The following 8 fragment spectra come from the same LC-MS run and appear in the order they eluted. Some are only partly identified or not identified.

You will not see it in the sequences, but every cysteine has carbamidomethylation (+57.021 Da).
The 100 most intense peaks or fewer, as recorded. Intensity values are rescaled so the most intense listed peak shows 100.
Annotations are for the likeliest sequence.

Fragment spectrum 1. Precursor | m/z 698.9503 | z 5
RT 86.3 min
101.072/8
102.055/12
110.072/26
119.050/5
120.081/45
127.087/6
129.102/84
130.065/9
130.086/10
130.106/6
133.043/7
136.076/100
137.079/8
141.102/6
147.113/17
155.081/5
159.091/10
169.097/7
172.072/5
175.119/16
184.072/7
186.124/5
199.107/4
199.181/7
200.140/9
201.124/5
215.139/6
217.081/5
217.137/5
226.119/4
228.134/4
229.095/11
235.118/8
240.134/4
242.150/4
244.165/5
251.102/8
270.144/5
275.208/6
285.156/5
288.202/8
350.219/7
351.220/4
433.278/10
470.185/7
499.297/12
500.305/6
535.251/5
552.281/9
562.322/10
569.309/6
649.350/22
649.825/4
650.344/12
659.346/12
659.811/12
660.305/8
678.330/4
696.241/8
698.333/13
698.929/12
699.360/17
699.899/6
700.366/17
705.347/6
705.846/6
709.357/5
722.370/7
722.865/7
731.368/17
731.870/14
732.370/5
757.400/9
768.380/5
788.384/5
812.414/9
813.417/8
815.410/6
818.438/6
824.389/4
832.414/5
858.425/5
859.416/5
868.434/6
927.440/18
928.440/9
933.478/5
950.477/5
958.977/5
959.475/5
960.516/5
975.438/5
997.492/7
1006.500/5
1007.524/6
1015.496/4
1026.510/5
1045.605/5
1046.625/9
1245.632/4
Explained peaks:
147.11 → y(1)
275.21 → y(2)
433.28 → y(4)
562.32 → y(5)
649.35 → y(6)
812.41 → y(7)
927.44 → y(8)
1026.51 → y(9)
659.81 → y(11)^2+
1015.50 → y(17)^2+
960.52 → b(9)
731.37 → b(14)^2+
815.41 → b(16)^2+
958.98 → b(18)^2+
129.10 → y(1)-18
130.09 → y(1)-17
757.40 → b(7)-18
722.37 → b(14)-18^2+
270.14 → int TPA
101.07 → Imm-Q
102.06 → Imm-E
110.07 → Imm-H
136.08 → Imm-Y
159.09 → Imm-W
130.11 → y(1)-18 iso1
137.08 → Imm-Y iso1
722.87 → b(14)-18^2+ iso1
731.87 → b(14)^2+ iso1
732.37 → b(14)^2+ iso2
813.42 → y(7) iso1
928.44 → y(8) iso1
959.48 → b(18)^2+ iso1
Top candidate: (pyro)-QGLLDKHGKPTDSTPATWKQEYVDYSESAKK (90%)
Modified residues: cyclisation to pyroglutamate on the N-terminus
Error: +2.8 ppm
Neutral mass: 3489.715 Da

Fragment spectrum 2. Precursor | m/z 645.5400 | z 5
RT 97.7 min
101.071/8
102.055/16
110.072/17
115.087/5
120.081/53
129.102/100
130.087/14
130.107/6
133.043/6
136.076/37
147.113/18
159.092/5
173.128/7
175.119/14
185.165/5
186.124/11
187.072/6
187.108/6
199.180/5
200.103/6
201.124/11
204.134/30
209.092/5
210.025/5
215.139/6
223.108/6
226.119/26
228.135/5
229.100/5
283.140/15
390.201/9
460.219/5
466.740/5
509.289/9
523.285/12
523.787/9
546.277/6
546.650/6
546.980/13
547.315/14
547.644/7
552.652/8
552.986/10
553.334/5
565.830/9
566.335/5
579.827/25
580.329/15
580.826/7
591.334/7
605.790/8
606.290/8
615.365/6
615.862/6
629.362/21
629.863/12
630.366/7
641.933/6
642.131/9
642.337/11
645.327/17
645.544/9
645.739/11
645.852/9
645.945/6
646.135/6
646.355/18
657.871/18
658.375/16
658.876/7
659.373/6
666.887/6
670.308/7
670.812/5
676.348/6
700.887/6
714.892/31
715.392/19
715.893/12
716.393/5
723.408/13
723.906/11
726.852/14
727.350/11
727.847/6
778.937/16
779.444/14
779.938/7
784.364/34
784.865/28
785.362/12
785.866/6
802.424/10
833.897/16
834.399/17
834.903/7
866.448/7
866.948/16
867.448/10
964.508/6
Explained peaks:
147.11 → y(1)
204.13 → y(2)
390.20 → y(4)
605.79 → y(11)^2+
670.31 → y(12)^2+
726.85 → y(13)^2+
784.36 → y(14)^2+
833.90 → y(15)^2+
466.74 → b(7)^2+
523.29 → b(8)^2+
579.83 → b(9)^2+
629.36 → b(10)^2+
657.87 → b(11)^2+
714.89 → b(12)^2+
778.94 → b(13)^2+
552.65 → b(14)^3+
129.10 → y(1)-18
130.09 → y(1)-17
186.12 → y(2)-18
187.11 → y(2)-17
641.93 → precursor-17^5+
102.06 → Imm-E
136.08 → Imm-Y
130.11 → y(1)-18 iso1
523.79 → b(8)^2+ iso1
552.99 → b(14)^3+ iso1
580.33 → b(9)^2+ iso1
580.83 → b(9)^2+ iso2
606.29 → y(11)^2+ iso1
629.86 → b(10)^2+ iso1
630.37 → b(10)^2+ iso2
642.13 → precursor-17^5+ iso1
642.34 → precursor-17^5+ iso2
658.38 → b(11)^2+ iso1
658.88 → b(11)^2+ iso2
659.37 → b(11)^2+ iso3
670.81 → y(12)^2+ iso1
715.39 → b(12)^2+ iso1
715.89 → b(12)^2+ iso2
716.39 → b(12)^2+ iso3
727.35 → y(13)^2+ iso1
727.85 → y(13)^2+ iso2
779.44 → b(13)^2+ iso1
779.94 → b(13)^2+ iso2
784.87 → y(14)^2+ iso1
785.36 → y(14)^2+ iso2
785.87 → y(14)^2+ iso3
834.40 → y(15)^2+ iso1
834.90 → y(15)^2+ iso2
Top candidate: RYERVPMILVGNKVDLEGEREVSYGEGK at M+1 (90%)
Modified residues: none
Neutral mass: 3222.664 Da (M+1 peak)

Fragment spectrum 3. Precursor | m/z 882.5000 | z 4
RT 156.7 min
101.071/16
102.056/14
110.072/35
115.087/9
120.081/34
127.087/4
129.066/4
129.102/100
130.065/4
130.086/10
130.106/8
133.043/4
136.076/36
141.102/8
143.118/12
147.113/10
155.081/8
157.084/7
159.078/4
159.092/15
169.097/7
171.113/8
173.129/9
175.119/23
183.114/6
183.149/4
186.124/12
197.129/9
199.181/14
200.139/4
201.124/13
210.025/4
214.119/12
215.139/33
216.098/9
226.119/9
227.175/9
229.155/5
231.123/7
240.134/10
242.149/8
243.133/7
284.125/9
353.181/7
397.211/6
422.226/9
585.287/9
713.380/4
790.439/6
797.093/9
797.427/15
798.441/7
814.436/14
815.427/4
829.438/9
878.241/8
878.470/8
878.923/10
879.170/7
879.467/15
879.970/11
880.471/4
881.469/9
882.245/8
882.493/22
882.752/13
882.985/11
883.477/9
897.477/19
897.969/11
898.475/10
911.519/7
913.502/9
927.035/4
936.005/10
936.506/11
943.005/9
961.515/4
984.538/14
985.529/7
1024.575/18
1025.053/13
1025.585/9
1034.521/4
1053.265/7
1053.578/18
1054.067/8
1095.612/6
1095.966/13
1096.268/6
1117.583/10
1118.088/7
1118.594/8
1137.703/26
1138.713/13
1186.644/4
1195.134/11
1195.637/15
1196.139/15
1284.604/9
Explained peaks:
147.11 → y(1)
422.23 → y(4)
585.29 → y(5)
713.38 → y(6)
814.44 → y(7)
913.50 → y(8)
984.54 → y(9)
897.48 → y(17)^2+
961.52 → y(18)^2+
1053.58 → y(20)^2+
1195.13 → y(23)^2+
797.09 → y(23)^3+
243.13 → b(2)
798.44 → b(7)
911.52 → b(8)
1137.70 → b(10)
129.10 → y(1)-18
130.09 → y(1)-17
1095.61 → y(10)-17
1186.64 → y(23)-17^2+
353.18 → b(3)-18
927.04 → b(17)-17^2+
102.06 → a(1)
215.14 → a(2)
882.25 → precursor^4+
284.13 → int PGE
101.07 → Imm-Q
110.07 → Imm-H
136.08 → Imm-Y
130.11 → y(1)-18 iso1
797.43 → y(23)^3+ iso1
882.49 → precursor^4+ iso1
882.75 → precursor^4+ iso2
1138.71 → b(10) iso1
1195.64 → y(23)^2+ iso1
1196.14 → y(23)^2+ iso2
Top candidate: EIQTAVRLLLPGELAKHAVSEGTKAVTKYTSSK at M+1 (90%)
Modified residues: none
Neutral mass: 3525.971 Da (M+1 peak)

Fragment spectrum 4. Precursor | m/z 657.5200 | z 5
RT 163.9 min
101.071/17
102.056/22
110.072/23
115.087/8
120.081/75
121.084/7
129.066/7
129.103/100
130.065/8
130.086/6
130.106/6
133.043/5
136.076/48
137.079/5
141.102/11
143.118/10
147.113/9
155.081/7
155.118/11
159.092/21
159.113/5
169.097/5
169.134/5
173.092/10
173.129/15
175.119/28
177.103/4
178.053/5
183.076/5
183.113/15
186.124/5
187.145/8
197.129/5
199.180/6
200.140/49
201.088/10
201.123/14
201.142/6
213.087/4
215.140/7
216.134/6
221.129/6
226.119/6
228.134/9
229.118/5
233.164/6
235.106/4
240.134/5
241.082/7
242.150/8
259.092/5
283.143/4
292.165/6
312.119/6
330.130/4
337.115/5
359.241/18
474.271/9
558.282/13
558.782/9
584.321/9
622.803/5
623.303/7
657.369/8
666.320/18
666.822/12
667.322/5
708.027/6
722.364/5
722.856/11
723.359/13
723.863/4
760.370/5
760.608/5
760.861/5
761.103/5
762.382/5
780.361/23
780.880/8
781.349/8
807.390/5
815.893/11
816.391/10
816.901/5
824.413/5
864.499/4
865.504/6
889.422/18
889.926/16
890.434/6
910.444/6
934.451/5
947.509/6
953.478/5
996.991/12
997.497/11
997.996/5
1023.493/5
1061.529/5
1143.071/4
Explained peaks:
175.12 → y(1)
359.24 → y(3)
474.27 → y(4)
558.28 → y(10)^2+
622.80 → y(11)^2+
666.32 → y(12)^2+
722.86 → y(13)^2+
815.89 → y(15)^2+
889.42 → y(16)^2+
953.48 → y(17)^2+
996.99 → y(18)^2+
228.13 → b(2)
200.14 → a(2)
312.12 → int EAE-18
330.13 → int EAE
101.07 → Imm-Q
102.06 → Imm-E
120.08 → Imm-F
136.08 → Imm-Y
159.09 → Imm-W
121.08 → Imm-F iso1
137.08 → Imm-Y iso1
201.14 → a(2) iso1
558.78 → y(10)^2+ iso1
623.30 → y(11)^2+ iso1
666.82 → y(12)^2+ iso1
667.32 → y(12)^2+ iso2
723.36 → y(13)^2+ iso1
723.86 → y(13)^2+ iso2
816.39 → y(15)^2+ iso1
889.93 → y(16)^2+ iso1
890.43 → y(16)^2+ iso2
997.50 → y(18)^2+ iso1
998.00 → y(18)^2+ iso2
Top candidate: NLQEAEEWYKSKFADLSEAANRNN(deam)DALR (40%); alternatively NLQEAEEWYKSKFADLSEAANRN(deam)NDALR (35%); alternatively NLQEAEEWYKSKFADLSEAAN(deam)RNNDALR (20%)
The fragments leave the site open.
Neutral mass: 3282.564 Da

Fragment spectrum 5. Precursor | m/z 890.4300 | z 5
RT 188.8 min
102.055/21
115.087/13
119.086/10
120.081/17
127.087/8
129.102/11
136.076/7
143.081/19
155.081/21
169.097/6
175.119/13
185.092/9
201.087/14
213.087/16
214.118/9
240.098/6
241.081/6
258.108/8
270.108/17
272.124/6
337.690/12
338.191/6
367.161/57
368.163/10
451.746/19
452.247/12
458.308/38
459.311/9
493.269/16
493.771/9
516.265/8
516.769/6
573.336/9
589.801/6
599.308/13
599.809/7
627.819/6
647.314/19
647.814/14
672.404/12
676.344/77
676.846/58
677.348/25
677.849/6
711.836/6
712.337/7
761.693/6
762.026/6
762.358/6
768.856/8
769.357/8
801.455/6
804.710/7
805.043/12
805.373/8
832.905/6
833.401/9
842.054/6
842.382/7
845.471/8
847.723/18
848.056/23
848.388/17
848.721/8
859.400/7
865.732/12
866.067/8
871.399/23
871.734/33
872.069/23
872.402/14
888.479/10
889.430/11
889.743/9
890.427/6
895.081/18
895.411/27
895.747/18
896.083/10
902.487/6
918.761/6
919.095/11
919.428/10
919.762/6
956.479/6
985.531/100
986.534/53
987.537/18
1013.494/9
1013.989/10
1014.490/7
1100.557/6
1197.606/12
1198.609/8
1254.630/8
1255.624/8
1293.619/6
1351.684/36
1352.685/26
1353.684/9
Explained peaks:
175.12 → y(1)
458.31 → y(4)
573.34 → y(5)
672.40 → y(6)
888.48 → y(8)
985.53 → y(9)
493.27 → y(9)^2+
1100.56 → y(10)
1197.61 → y(11)
599.31 → y(11)^2+
1254.63 → y(12)
627.82 → y(12)^2+
1351.68 → y(13)
676.34 → y(13)^2+
337.69 → b(5)^2+
902.49 → b(7)
451.75 → b(7)^2+
516.27 → b(8)^2+
589.80 → b(9)^2+
1293.62 → b(10)
647.31 → b(10)^2+
711.84 → b(11)^2+
768.86 → b(12)^2+
832.91 → b(13)^2+
1013.49 → b(16)^2+
805.04 → b(19)^3+
890.43 → precursor^5+
115.09 → int AA-28
127.09 → int PG-28
143.08 → int AA
155.08 → int PG
185.09 → int PS
201.09 → int EA
213.09 → int PD
214.12 → int AAA
270.11 → int GPD
272.12 → int EAA
367.16 → int PGPD
102.06 → Imm-E
120.08 → Imm-F
338.19 → b(5)^2+ iso1
368.16 → int PGPD iso1
452.25 → b(7)^2+ iso1
459.31 → y(4) iso1
493.77 → y(9)^2+ iso1
516.77 → b(8)^2+ iso1
599.81 → y(11)^2+ iso1
647.81 → b(10)^2+ iso1
676.85 → y(13)^2+ iso1
677.35 → y(13)^2+ iso2
677.85 → y(13)^2+ iso3
712.34 → b(11)^2+ iso1
769.36 → b(12)^2+ iso1
805.37 → b(19)^3+ iso1
833.40 → b(13)^2+ iso1
986.53 → y(9) iso1
987.54 → y(9) iso2
1013.99 → b(16)^2+ iso1
1014.49 → b(16)^2+ iso2
1198.61 → y(11) iso1
1255.62 → y(12) iso1
1352.69 → y(13) iso1
1353.68 → y(13) iso2
Top candidate: FRRVDIDEFDENKFVDEQ(deam)EEAAAAAAEPGPDPSEVDGLLR (85%)
Modified residues: deamidation on Q18
Error: +9.2 ppm
Neutral mass: 4447.114 Da

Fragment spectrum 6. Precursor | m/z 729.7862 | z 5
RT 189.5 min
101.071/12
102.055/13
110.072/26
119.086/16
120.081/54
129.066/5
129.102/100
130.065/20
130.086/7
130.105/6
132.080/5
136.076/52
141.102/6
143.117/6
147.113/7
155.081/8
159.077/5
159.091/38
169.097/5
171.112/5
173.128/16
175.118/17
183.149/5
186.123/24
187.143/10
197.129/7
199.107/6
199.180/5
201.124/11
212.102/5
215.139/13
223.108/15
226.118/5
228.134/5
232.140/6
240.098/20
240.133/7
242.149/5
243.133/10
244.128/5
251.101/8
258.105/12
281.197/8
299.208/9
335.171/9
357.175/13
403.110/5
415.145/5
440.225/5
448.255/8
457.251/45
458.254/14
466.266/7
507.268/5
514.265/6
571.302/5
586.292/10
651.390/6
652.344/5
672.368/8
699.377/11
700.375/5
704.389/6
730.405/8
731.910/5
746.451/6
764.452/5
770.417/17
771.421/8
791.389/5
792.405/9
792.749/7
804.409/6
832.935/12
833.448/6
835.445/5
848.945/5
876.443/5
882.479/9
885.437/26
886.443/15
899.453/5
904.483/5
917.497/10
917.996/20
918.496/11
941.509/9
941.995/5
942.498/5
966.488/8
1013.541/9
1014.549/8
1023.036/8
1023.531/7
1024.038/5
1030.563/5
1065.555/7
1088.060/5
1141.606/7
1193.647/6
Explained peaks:
175.12 → y(1)
457.25 → y(4)
586.29 → y(5)
699.38 → y(6)
770.42 → y(7)
885.44 → y(8)
1013.54 → y(9)
507.27 → y(9)^2+
1141.61 → y(10)
571.30 → y(10)^2+
848.95 → y(15)^2+
941.51 → y(17)^2+
1023.04 → y(18)^2+
186.12 → b(2)
299.21 → b(3)
651.39 → b(7)
764.45 → b(8)
835.45 → b(23)^3+
440.23 → y(4)-17
804.41 → y(14)-18^2+
904.48 → y(16)-17^2+
169.10 → b(2)-17
281.20 → b(3)-18
141.10 → b(3)-18^2+
746.45 → b(8)-18
792.41 → b(15)-17^2+
966.49 → b(18)-17^2+
466.27 → int PGPTL
652.34 → int PGPTLW
101.07 → Imm-Q
102.06 → Imm-E
136.08 → Imm-Y
159.09 → Imm-W
458.25 → y(4) iso1
700.38 → y(6) iso1
771.42 → y(7) iso1
886.44 → y(8) iso1
1014.55 → y(9) iso1
1023.53 → y(18)^2+ iso1
1024.04 → y(18)^2+ iso2
Top candidate: GKLPGPTLWASYSLEYGKAELEIQKDALEPGQR (90%)
Modified residues: none
Error: +1.6 ppm
Neutral mass: 3643.895 Da

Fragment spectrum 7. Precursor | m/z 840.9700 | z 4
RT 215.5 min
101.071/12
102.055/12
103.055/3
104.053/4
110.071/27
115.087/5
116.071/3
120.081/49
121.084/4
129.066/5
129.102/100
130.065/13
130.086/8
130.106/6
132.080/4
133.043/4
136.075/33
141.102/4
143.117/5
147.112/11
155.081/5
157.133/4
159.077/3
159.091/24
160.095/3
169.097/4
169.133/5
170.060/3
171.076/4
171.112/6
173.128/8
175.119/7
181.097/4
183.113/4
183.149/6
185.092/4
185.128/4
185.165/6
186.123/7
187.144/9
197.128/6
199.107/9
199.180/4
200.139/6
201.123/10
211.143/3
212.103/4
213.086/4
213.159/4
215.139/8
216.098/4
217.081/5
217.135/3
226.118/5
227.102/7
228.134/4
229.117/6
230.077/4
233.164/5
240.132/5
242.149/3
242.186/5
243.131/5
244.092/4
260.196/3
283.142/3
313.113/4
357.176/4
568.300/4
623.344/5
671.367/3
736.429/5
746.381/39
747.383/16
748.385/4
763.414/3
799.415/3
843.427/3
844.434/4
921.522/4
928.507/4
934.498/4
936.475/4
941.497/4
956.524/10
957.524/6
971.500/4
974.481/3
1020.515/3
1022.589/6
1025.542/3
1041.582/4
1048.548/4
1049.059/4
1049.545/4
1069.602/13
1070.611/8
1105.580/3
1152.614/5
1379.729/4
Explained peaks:
147.11 → y(1)
260.20 → y(2)
623.34 → y(5)
736.43 → y(6)
921.52 → y(8)
1022.59 → y(9)
1379.73 → y(12)
215.14 → b(2)
186.12 → b(3)^2+
746.38 → b(6)
843.43 → b(7)
956.52 → b(8)
1069.60 → b(9)
763.41 → b(13)^2+
934.50 → b(16)^2+
1048.55 → b(18)^2+
129.10 → y(1)-18
130.09 → y(1)-17
242.19 → y(2)-18
197.13 → b(2)-18
187.14 → a(2)
357.18 → int QID
101.07 → Imm-Q
102.06 → Imm-E
120.08 → Imm-F
136.08 → Imm-Y
121.08 → Imm-F iso1
130.11 → y(1)-18 iso1
747.38 → b(6) iso1
748.39 → b(6) iso2
844.43 → b(7) iso1
957.52 → b(8) iso1
1049.06 → b(18)^2+ iso1
1070.61 → b(9) iso1
Top candidate: TIRYPDPLIKVNDTIQIDLETGKITDFIK at M+1 (90%)
Modified residues: none
Neutral mass: 3359.851 Da (M+1 peak)

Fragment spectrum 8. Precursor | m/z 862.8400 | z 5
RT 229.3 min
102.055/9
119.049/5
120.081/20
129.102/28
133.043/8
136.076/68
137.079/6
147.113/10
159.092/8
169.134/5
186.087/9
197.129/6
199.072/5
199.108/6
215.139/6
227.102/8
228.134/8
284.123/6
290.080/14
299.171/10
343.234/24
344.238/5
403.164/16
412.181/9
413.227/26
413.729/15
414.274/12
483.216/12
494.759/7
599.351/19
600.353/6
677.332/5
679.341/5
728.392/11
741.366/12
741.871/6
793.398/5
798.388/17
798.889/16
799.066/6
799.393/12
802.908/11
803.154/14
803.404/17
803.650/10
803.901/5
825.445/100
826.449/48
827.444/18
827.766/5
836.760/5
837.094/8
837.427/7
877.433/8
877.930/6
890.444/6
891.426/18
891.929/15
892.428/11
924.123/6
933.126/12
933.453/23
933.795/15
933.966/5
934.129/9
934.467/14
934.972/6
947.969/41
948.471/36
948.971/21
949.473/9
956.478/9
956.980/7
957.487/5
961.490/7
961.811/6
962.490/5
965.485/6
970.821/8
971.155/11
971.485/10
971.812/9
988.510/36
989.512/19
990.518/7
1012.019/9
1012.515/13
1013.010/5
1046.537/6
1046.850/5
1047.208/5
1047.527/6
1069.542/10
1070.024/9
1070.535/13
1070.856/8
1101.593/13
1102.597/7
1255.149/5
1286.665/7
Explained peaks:
147.11 → y(1)
343.23 → y(3)
414.27 → y(4)
599.35 → y(6)
728.39 → y(7)
825.45 → y(8)
413.23 → y(8)^2+
988.51 → y(9)
494.76 → y(9)^2+
1101.59 → y(10)
1286.67 → y(12)
677.33 → b(12)^2+
741.37 → b(13)^2+
798.39 → b(14)^2+
891.43 → b(15)^2+
947.97 → b(16)^2+
1012.02 → b(17)^2+
1069.54 → b(18)^2+
799.07 → b(21)^3+
836.76 → b(22)^3+
933.13 → b(24)^3+
970.82 → b(25)^3+
1046.54 → b(27)^3+
129.10 → y(1)-18
169.13 → int PV-28
186.09 → int NA
197.13 → int PV
199.11 → int PE-28
227.10 → int PE
228.13 → int IN
284.12 → int PEG
290.08 → int CE
299.17 → int INA
403.16 → int LCE
412.18 → int PEGQ
102.06 → Imm-E
120.08 → Imm-F
133.04 → Imm-C(cam)
136.08 → Imm-Y
159.09 → Imm-W
137.08 → Imm-Y iso1
344.24 → y(3) iso1
413.73 → y(8)^2+ iso1
600.35 → y(6) iso1
741.87 → b(13)^2+ iso1
798.89 → b(14)^2+ iso1
799.39 → b(21)^3+ iso1
826.45 → y(8) iso1
837.09 → b(22)^3+ iso1
837.43 → b(22)^3+ iso2
891.93 → b(15)^2+ iso1
892.43 → b(15)^2+ iso2
933.45 → b(24)^3+ iso1
933.80 → b(24)^3+ iso2
934.13 → b(24)^3+ iso3
948.47 → b(16)^2+ iso1
948.97 → b(16)^2+ iso2
949.47 → b(16)^2+ iso3
971.16 → b(25)^3+ iso1
971.49 → b(25)^3+ iso2
971.81 → b(25)^3+ iso3
989.51 → y(9) iso1
990.52 → y(9) iso2
1012.52 → b(17)^2+ iso1
1013.01 → b(17)^2+ iso2
1102.60 → y(10) iso1
Top candidate: DVGRPQPGRENFQNWLKDGTVLCELINALYPEGQAPVK at M+1 (50%); alternatively DVGRPQPGRENFQNWLKDGTVLCELIN(deam)ALYPEGQAPVK (40%)
Neutral mass: 4309.164 Da (M+1 peak)

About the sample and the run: Material from Homo sapiens was analysed. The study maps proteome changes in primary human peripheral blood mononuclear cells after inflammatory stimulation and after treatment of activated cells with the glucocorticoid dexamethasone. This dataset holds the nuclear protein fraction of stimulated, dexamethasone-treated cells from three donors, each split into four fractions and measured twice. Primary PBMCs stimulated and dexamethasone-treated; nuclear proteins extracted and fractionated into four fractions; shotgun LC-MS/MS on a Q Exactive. Experimental condition: material: peripheral blood mononuclear cells; treatment: inflammatory stimulation plus dexamethasone; extract: nuclear proteins; method: Q Exactive LC-MS/MS. Cleavage enzyme: trypsin. The experiment used HCD for fragmentation.